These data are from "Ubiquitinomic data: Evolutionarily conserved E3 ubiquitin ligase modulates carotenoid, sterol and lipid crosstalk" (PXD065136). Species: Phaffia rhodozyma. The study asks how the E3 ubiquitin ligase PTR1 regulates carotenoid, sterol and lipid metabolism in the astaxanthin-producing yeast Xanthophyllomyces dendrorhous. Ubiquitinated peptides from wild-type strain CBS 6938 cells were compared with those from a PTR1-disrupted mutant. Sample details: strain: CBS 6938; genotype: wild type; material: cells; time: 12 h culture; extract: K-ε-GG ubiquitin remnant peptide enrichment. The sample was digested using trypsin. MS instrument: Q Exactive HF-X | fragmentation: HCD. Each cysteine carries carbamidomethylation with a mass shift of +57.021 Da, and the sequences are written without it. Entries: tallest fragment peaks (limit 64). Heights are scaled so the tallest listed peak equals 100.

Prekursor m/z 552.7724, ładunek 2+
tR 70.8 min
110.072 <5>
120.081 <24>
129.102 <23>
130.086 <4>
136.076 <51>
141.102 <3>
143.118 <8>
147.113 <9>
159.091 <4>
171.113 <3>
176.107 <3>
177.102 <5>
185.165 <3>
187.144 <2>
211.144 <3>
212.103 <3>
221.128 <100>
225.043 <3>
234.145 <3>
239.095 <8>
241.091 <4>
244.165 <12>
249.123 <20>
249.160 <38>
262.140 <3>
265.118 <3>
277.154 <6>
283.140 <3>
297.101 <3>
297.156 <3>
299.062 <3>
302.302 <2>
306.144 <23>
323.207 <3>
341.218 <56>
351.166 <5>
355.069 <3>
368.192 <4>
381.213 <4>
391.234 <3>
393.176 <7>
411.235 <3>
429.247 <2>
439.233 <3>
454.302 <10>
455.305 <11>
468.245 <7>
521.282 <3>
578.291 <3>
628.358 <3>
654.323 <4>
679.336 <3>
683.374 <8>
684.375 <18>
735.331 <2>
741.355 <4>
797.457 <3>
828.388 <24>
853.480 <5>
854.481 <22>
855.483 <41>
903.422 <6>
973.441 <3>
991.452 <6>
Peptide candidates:
- LYSSWSFSK: high, 99%
Modified residues: none
Chemical formula: C53H73N11O15
Calculated mass: 1103.5288 Da
Matched intensity: 32%
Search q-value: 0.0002
Organism: Phaffia rhodozyma
Measured neutral mass: 1103.530 Da
Marked peaks:
147.113 y1
234.145 y2
381.213 y3
468.245 y4
654.323 y5
741.355 y6
828.388 y7
991.452 y8
277.154 b2
129.102 y1-H2O
130.086 y1-NH3
973.441 y8-H2O
249.160 a2
120.081 imm(F)
136.076 imm(Y)
159.091 imm(W)
Likely also present: TFGIGGDLPPK, charge 2, m/z 551.30; its peaks: y2 244.165, b2 249.123, b3 306.144, y3 341.218, y4 454.302, y7 683.374, y9 853.480